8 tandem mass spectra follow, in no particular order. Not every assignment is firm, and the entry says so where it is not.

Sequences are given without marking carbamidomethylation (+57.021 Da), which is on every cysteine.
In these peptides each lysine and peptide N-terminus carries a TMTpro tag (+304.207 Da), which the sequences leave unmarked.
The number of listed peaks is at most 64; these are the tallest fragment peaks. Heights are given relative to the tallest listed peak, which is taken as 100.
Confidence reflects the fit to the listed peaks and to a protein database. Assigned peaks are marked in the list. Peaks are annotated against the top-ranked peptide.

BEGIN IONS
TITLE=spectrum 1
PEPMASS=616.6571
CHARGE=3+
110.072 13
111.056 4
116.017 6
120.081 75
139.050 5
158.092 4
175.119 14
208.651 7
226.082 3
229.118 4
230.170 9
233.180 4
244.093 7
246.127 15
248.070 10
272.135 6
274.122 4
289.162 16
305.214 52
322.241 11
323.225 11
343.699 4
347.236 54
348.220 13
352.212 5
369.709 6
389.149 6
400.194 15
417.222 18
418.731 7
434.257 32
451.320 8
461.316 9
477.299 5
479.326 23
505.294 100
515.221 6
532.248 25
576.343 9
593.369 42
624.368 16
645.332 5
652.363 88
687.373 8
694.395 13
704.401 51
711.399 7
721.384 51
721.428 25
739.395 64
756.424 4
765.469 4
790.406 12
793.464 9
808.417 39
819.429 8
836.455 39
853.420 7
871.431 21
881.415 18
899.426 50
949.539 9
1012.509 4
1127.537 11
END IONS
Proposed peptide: no reliable match
Measured neutral mass: 1846.949 Da

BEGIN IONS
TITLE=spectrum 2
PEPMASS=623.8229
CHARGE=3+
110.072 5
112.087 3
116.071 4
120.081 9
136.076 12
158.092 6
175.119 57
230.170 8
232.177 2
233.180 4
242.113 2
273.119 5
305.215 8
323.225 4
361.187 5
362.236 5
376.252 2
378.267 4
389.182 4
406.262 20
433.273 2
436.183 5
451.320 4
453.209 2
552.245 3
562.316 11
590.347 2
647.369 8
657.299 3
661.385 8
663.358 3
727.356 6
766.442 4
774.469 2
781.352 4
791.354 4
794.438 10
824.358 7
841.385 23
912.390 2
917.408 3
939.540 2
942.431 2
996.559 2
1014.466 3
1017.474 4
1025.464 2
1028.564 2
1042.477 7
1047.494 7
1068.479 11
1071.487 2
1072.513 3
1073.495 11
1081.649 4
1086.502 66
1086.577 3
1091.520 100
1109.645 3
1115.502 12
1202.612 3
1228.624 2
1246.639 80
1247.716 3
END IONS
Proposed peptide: none found
Measured neutral mass: 1868.447 Da

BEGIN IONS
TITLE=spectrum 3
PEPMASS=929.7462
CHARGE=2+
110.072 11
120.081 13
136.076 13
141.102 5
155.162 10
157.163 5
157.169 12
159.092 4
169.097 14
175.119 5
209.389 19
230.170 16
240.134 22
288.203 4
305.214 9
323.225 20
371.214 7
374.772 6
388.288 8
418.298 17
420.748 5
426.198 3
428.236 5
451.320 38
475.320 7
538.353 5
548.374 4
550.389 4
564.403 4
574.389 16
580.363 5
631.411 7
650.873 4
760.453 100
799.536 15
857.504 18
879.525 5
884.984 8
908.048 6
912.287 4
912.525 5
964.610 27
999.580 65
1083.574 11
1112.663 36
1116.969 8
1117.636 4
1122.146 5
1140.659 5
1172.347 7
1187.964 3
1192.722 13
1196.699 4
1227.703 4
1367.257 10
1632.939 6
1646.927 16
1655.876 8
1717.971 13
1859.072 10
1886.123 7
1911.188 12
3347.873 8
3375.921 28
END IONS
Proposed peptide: unassigned
Measured neutral mass: 1857.478 Da

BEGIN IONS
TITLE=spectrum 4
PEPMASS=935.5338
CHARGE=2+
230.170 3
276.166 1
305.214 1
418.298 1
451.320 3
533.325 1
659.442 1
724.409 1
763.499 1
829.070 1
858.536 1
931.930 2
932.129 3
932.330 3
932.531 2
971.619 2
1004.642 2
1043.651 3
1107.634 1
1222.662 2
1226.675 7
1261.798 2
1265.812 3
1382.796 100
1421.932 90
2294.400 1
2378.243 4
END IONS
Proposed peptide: no peptide assigned
Measured neutral mass: 1869.053 Da

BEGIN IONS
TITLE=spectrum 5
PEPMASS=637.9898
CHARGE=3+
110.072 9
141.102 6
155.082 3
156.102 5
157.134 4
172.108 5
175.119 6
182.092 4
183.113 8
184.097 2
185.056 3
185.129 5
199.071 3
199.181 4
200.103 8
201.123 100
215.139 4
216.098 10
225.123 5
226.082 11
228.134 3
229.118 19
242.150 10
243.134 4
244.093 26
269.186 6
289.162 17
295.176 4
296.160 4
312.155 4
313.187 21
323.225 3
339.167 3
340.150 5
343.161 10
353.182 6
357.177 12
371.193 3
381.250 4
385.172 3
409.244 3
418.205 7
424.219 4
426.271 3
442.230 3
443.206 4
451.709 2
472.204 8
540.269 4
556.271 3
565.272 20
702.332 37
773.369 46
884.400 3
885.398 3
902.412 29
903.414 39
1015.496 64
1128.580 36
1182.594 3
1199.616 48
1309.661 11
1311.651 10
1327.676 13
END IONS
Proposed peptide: unknown
Measured neutral mass: 1910.948 Da

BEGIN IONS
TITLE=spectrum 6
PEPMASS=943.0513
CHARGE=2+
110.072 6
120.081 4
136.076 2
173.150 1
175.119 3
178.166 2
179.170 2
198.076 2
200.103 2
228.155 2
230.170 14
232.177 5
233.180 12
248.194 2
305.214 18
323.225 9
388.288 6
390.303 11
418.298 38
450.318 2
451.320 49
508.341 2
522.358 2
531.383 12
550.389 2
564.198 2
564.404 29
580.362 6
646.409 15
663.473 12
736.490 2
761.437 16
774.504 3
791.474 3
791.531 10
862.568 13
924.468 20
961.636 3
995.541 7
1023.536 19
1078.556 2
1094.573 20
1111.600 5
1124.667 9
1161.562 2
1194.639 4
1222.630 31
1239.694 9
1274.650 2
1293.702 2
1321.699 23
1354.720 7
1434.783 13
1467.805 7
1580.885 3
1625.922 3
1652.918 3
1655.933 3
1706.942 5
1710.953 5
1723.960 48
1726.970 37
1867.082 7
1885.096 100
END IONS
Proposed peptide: no reliable match
Measured neutral mass: 1884.088 Da

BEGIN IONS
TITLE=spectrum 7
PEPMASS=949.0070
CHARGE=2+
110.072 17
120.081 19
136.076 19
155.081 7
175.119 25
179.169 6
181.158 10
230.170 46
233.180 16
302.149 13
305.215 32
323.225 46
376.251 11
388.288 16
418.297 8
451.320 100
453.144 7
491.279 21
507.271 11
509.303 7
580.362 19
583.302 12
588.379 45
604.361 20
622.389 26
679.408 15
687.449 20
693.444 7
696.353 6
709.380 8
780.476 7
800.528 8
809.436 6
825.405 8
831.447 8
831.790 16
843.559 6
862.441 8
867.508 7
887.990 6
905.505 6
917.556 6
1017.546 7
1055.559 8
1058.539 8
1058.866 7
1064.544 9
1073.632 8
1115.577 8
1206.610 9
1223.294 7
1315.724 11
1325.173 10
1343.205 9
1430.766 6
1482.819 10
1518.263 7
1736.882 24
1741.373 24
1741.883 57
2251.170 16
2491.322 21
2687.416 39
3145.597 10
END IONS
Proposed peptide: unknown
Measured neutral mass: 1895.999 Da

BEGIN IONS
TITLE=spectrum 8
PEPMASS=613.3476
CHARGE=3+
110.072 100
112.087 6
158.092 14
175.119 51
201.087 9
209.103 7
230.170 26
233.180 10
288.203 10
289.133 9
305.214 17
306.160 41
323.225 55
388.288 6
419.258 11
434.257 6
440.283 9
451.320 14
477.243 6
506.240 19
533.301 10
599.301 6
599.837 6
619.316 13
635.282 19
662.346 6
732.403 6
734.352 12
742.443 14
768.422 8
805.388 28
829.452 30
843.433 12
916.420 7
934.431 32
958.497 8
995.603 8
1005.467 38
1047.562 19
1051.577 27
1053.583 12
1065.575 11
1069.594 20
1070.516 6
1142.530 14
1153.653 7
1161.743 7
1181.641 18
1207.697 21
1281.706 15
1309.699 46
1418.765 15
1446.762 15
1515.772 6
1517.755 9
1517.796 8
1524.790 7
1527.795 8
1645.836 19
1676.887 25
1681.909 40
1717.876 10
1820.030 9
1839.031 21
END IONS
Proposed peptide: unknown
Measured neutral mass: 1837.021 Da

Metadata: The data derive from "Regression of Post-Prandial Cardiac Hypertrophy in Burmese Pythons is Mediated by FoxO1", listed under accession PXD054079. Source organism: Python bivittatus. The peptides come from proteins digested with trypsin. The mass spectrometer used for acquisition was Q Exactive HF-X. Note that fragments of known charge are reported as if singly charged.